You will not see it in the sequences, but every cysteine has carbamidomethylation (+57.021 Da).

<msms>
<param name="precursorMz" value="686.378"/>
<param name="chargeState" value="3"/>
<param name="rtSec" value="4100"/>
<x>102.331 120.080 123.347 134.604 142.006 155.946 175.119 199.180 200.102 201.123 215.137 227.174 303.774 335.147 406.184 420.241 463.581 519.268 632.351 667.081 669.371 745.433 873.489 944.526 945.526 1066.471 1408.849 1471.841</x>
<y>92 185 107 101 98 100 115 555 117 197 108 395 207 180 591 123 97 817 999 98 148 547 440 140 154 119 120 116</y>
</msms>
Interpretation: LIAGANQVASSTAQLLLACR
Certainty: probable
Mods: only the fixed ones
Elemental formula: C87H153N27O28S
Bonds covered: 9 of 19
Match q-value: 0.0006
Protein: Talin-2-like (LOC116304195, A0A6P8IU60)
Neutral mass: 2056.112 Da
Fragment matches: 175.12 y(1) | 199.18 a(2) | 200.10 int AQ | 227.17 b(2) | 335.15 y(2) | 406.18 y(3) | 519.27 y(4) | 632.35 y(5) | 745.43 y(6) | 873.49 y(7) | 944.53 y(8) | 945.53 y(8)+i

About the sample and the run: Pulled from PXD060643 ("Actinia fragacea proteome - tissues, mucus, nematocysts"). The sample originates from Actinia fragacea. Protein digestion was performed with trypsin. Run on Q Exactive HF.